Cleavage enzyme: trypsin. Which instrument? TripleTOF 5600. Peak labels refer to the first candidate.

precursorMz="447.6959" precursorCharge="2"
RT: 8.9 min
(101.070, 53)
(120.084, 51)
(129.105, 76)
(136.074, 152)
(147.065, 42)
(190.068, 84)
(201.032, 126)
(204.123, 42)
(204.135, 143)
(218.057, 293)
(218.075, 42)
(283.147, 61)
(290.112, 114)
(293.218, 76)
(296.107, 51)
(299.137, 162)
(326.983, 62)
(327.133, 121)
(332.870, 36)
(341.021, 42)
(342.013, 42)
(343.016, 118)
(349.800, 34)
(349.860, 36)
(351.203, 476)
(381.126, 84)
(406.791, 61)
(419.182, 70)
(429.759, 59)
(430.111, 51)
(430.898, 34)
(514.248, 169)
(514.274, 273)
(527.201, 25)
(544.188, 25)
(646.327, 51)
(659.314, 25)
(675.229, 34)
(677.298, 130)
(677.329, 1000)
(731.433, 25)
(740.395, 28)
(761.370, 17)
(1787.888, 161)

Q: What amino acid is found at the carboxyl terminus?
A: Lysine, i.e. K.

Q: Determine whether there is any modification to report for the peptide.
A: Yes, report carbamidomethylation on C2.

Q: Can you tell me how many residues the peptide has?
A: 7 residues in total.

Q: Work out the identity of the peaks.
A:
120.084: imm F
136.074: imm Y
190.068: a_2
204.135: y_2
218.057: b_2
299.137: internal YY-CO
327.133: internal YY
351.203: y_3
381.126: b_3
419.182: y_6++
514.274: y_4
544.188: b_4
677.329: y_5

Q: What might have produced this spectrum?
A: GC(+57.02)YYFGK (very high, 98%)

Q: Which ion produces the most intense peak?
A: You are looking at y_5 at m/z 677.329, which corresponds to the last 5 residues (YYFGK), charge 1+.

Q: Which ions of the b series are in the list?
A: b2, b3 and b4.